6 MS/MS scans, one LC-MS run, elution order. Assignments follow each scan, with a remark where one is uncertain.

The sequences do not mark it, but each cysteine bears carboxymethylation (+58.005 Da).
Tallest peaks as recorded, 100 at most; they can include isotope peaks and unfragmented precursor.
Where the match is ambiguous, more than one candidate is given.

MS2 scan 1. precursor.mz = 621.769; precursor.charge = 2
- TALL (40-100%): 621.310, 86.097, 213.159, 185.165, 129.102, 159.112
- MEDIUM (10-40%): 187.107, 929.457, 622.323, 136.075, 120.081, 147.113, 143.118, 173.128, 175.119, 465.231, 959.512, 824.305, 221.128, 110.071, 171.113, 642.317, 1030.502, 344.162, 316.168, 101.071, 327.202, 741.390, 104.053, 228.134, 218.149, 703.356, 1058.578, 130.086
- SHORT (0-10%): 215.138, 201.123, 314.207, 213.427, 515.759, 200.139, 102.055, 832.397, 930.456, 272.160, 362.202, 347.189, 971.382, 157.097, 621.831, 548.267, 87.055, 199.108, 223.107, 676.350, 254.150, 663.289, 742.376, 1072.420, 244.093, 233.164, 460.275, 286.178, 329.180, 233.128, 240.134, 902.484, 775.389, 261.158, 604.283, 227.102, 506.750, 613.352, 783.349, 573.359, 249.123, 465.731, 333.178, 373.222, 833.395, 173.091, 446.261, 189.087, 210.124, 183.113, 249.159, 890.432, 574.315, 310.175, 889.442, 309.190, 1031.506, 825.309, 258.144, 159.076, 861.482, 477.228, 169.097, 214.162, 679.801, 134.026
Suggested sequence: GLTFCDADSQK
Match probability: 99%
Not ruled out: none
Molecular formula: C51H79N13O21S
Explained intensity: 25%
Precursor neutral mass: 1241.523 Da
Fragment assignments:
* 86.097 = Imm-L/I
* 101.071 = Imm-Q
* 120.081 = Imm-F
* 129.102 = y(1)-18
* 130.086 = y(1)-17
* 143.118 = a(2)
* 147.113 = y(1)
* 171.113 = b(2)
* 254.150 = b(3)-18
* 258.144 = y(2)-17
* 272.160 = b(3)
* 362.202 = y(3)
* 477.228 = y(4)
* 548.267 = y(5)
* 663.289 = y(6)
* 824.305 = y(7)
* 825.309 = y(7) 13C
* 971.382 = y(8)
* 1072.420 = y(9)

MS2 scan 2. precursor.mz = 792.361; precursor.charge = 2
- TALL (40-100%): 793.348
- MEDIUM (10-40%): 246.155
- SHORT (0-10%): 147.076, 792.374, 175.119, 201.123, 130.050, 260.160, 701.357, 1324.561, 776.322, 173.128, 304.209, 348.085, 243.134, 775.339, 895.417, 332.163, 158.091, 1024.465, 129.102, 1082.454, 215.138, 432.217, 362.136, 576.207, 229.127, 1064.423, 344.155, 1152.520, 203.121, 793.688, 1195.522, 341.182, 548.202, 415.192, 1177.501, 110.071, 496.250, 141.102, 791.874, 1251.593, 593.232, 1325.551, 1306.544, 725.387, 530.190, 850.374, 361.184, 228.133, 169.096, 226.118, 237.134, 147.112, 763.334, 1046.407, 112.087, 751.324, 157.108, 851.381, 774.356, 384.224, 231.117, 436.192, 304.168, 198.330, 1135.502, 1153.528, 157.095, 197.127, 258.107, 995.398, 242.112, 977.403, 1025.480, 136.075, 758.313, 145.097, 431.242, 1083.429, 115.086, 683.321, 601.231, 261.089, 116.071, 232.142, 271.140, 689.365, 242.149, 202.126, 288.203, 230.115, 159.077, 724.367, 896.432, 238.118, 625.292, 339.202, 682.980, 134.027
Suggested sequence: ELAGQHEDDSLELQ
Match probability: 85%
Not ruled out: none
Molecular formula: C65H102N18O28
Explained intensity: 9%
Precursor neutral mass: 1582.707 Da
Fragment assignments:
* 110.071 = Imm-H
* 130.050 = y(1)-17
* 147.076 = y(1)
* 215.138 = a(2)
* 242.149 = y(2)-18
* 243.134 = b(2)
* 260.160 = y(2)
* 977.403 = b(9)-18
* 995.398 = b(9)
* 1064.423 = b(10)-18
* 1177.501 = b(11)-18
* 1195.522 = b(11)
* 1306.544 = b(12)-18
* 1324.561 = b(12)

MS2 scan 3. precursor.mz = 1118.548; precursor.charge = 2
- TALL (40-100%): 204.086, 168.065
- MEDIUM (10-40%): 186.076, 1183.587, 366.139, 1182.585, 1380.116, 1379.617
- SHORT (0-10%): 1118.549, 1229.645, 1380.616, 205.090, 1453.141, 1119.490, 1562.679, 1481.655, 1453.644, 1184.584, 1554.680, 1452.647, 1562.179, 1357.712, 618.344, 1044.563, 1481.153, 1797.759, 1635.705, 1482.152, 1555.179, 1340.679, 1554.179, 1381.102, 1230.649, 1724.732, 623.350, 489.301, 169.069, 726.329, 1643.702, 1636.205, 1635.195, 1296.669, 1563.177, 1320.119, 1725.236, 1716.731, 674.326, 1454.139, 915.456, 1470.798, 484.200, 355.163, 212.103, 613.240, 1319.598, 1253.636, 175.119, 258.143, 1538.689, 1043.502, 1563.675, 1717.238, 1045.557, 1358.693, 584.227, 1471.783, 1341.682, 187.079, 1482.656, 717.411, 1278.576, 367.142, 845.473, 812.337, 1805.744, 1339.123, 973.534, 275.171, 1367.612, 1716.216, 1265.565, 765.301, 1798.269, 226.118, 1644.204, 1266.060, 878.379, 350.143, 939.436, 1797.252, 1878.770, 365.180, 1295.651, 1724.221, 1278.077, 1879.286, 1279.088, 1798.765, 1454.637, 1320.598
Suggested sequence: ASAYEDQLQGQAQQVETLQK selected as M+1
Match probability: 90%
Not ruled out: none
Molecular formula: C94H151N27O36
Explained intensity: 10%
Precursor neutral mass: 2235.081 Da (M+1 peak)
Fragment assignments:
* 212.103 = b(3)-18
* 258.143 = y(2)-17
* 275.171 = y(2)
* 489.301 = y(4)
* 618.344 = y(5)
* 717.411 = y(6)
* 765.301 = b(7)
* 845.473 = y(7)
* 878.379 = b(8)
* 973.534 = y(8)
* 1044.563 = y(9)
* 1229.645 = y(11)
* 1230.649 = y(11) 13C
* 1340.679 = y(12)-17
* 1341.682 = y(12)-17 13C
* 1357.712 = y(12)
* 1470.798 = y(13)

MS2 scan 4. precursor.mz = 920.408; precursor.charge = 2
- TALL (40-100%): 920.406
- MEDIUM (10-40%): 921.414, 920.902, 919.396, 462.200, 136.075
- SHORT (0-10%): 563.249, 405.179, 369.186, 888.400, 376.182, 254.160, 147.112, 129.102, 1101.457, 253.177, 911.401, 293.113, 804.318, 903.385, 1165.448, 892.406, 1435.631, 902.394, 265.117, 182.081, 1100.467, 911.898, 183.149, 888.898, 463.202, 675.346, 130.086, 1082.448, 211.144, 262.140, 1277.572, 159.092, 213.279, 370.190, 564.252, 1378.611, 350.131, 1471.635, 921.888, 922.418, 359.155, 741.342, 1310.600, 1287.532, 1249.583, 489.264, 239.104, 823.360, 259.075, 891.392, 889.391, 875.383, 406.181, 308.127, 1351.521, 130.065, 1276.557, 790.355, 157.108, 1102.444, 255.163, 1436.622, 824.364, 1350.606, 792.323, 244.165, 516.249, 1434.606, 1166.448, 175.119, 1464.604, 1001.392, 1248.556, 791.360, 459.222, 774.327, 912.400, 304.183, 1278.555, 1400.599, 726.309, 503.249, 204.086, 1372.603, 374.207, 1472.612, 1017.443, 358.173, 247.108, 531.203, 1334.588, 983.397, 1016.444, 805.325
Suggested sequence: LRECEDVM(ox)DWINDK
Match probability: 90%
Not ruled out: none
Molecular formula: C76H118N20O29S2
Explained intensity: 19%
Precursor neutral mass: 1838.801 Da
Fragment assignments:
* 129.102 = y(1)-18
* 130.086 = y(1)-17
* 147.112 = y(1)
* 159.092 = Imm-W
* 262.140 = y(2)
* 358.173 = y(3)-18
* 359.155 = y(3)-17
* 376.182 = y(3)
* 489.264 = y(4)
* 675.346 = y(5)
* 804.318 = b(6)
* 805.325 = b(6) 13C
* 888.400 = p-64^2
* 888.898 = p-64^2 13C
* 903.385 = b(7)
* 911.401 = p-18^2
* 911.898 = p-18^2 13C
* 912.400 = p-18^2 13C2
* 1165.448 = b(9)
* 1166.448 = b(9) 13C
* 1287.532 = b(10)-64
* 1351.521 = b(10)
* 1436.622 = a(11)
* 1464.604 = b(11)

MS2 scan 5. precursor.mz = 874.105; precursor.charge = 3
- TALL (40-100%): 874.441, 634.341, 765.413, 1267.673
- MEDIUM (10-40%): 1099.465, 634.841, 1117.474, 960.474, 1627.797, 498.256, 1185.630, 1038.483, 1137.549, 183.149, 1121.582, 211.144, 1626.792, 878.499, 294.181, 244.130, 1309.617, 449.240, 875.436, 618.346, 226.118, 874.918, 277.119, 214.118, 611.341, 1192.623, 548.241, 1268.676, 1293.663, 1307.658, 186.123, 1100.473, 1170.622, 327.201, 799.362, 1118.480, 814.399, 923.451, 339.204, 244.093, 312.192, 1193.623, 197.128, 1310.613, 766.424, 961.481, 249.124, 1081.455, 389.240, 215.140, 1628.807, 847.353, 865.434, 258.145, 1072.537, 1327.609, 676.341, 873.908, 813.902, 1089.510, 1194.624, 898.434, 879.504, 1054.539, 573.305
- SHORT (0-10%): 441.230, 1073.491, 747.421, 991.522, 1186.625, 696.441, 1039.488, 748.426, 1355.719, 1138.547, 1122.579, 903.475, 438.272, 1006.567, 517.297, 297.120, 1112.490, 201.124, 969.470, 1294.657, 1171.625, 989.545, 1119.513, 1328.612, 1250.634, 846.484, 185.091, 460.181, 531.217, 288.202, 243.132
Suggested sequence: ELDVYHSDGTPLTADQIFTQLEK
Match probability: 90%
Not ruled out: none
Molecular formula: C116H178N28O41
Explained intensity: 30%
Precursor neutral mass: 2619.293 Da
Fragment assignments:
* 215.140 = a(2)
* 243.132 = b(2)
* 258.145 = y(2)-18
* 294.181 = int TPL-18
* 312.192 = int TPL
* 389.240 = y(3)
* 498.256 = int PLTAD
* 517.297 = y(4)
* 618.346 = y(5)
* 765.413 = y(6)
* 878.499 = y(7)
* 879.504 = y(7) 13C
* 923.451 = y(17)-18^2
* 989.545 = y(8)-17
* 1006.567 = y(8)
* 1099.465 = b(10)-18
* 1100.473 = b(10)-18 13C
* 1117.474 = b(10)
* 1118.480 = b(10) 13C
* 1121.582 = y(9)
* 1122.579 = y(9) 13C
* 1192.623 = y(10)
* 1193.623 = y(10) 13C
* 1194.624 = y(10) 13C2
* 1293.663 = y(11)
* 1294.657 = y(11) 13C
* 1309.617 = b(12)-18
* 1310.613 = b(12)-18 13C
* 1327.609 = b(12)
* 1328.612 = b(12) 13C

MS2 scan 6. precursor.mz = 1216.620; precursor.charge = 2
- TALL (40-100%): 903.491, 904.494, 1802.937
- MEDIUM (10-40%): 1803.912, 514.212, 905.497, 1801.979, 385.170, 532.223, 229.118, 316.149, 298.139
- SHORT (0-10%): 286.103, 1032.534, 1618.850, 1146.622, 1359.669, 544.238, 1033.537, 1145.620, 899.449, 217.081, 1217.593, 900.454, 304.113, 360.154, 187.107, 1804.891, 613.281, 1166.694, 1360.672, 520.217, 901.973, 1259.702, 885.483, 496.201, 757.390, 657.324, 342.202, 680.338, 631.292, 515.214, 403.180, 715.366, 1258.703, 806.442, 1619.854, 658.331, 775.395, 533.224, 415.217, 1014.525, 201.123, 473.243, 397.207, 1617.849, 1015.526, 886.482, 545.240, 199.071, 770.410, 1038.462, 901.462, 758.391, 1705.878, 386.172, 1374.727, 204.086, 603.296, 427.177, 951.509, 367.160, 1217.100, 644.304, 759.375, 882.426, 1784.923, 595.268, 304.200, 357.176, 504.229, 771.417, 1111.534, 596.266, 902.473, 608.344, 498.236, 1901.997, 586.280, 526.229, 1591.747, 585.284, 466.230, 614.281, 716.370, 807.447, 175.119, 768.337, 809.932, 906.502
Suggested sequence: SETVDVPSPFDLLEPPTSGGFLK
Match probability: 70%
Not ruled out: SEVTDVPSPFDLLEPPTSGGFLK, probability 30%
Two adjacent residues could be the other way round.
Precursor neutral mass: 2431.225 Da
Fragment assignments (top candidate):
* 199.071 = b(2)-18
* 217.081 = b(2)
* 298.139 = int TVD-18
* 316.149 = int TVD
* 342.202 = int DLL
* 360.154 = int PFD
* 415.217 = int TVDV
* 504.229 = a(5)
* 514.212 = b(5)-18
* 515.214 = b(5)-18 13C
* 532.223 = b(5)
* 533.224 = b(5) 13C
* 544.238 = int PSPFD
* 545.240 = int PSPFD 13C
* 603.296 = a(6)
* 608.344 = y(6)
* 613.281 = b(6)-18
* 614.281 = b(6)-18 13C
* 631.292 = b(6)
* 657.324 = int PSPFDL
* 658.331 = int PSPFDL 13C
* 715.366 = int PFDLLE
* 716.370 = int PFDLLE 13C
* 806.442 = y(8)
* 807.447 = y(8) 13C
* 885.483 = y(9)-18
* 886.482 = y(9)-18 13C
* 903.491 = y(9)
* 904.494 = y(9) 13C
* 905.497 = y(9) 13C2
* 906.502 = y(9) 13C3
* 1014.525 = y(10)-18
* 1015.526 = y(10)-18 13C
* 1032.534 = y(10)
* 1033.537 = y(10) 13C
* 1145.620 = y(11)
* 1146.622 = y(11) 13C
* 1258.703 = y(12)
* 1259.702 = y(12) 13C
* 1617.849 = y(15)
* 1784.923 = y(17)-17

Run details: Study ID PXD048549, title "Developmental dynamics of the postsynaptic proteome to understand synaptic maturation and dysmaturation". The study's record names Callithrix jacchus and Mus musculus. The study tracks how the protein composition of the postsynaptic density changes during brain development in mice (2 to 12 weeks) and common marmosets (0 to 24 months) using label-free proteomics of purified postsynaptic density fractions. This dataset holds a single marmoset brain run, so it supports no within-dataset comparison. Sample conditions: health: normal; time: adult; extract: postsynaptic density fraction. The protease here was trypsin. For these measurements the instrument was Q Exactive HF-X and fragmentation was done by HCD.